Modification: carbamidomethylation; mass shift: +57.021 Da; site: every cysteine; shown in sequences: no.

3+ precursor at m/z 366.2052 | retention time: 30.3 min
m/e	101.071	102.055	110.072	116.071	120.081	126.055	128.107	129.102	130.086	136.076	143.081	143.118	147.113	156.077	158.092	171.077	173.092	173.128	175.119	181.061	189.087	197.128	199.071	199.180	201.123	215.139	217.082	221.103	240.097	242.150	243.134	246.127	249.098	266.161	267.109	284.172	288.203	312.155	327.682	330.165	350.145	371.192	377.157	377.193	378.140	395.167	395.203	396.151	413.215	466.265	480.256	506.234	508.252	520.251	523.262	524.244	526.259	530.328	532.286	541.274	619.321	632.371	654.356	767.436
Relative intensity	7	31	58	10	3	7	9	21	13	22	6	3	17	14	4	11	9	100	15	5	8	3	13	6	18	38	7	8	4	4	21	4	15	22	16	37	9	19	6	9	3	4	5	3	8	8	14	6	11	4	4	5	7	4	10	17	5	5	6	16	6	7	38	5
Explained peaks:
- 147.11: y1 +K
- 284.17: y2 +H
- 413.22: y3 +E
- 541.27: y4 +Q
- 654.36: y5 +L
- 327.68: y5++
- 767.44: y6 +I
- 243.13: b2 +LE
- 330.17: b3 +S
- 129.10: y1-H2O
- 130.09: y1-NH3
- 266.16: y2-H2O
- 395.20: y3-H2O
- 523.26: y4-H2O
- 524.24: y4-NH3
- 312.16: b3-H2O
- 215.14: a2
- 371.19: int(LQE)
- 377.16: int(QEH-H2O)
- 395.17: int(QEH)
- 508.25: int(LQEH)
- 101.07: imm Q
- 102.06: imm E
- 110.07: imm H
Proposed sequence: LESILQEHK (confidence 99%)
Modified residues: none; Precursor error: +1.2 ppm; Matched intensity: 52%; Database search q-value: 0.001; Neutral mass: 1095.594 Da; Order not fixed by the main ion series: L1-E2

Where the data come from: The sample derives from Synechococcus elongatus PCC 7942 = FACHB-805. The study examines how thylakoid membranes and photosynthetic complexes are formed in the cyanobacterium Synechococcus elongatus PCC 7942. Thylakoid biogenesis was modulated by light: cultures were grown 14 days under growth light or high light, then the high-light culture was moved to low light for 5 days. Thylakoid membrane proteomes were compared across these stages by label-free quantification. Conditions of this sample: strain: PCC 7942; material: isolated thylakoid membranes; genotype: wild type; medium: BG11; treatment: growth light (40 µmol photons m-2 s-1); time: 14 days. Proteins were digested with trypsin. Instrument: Q Exactive.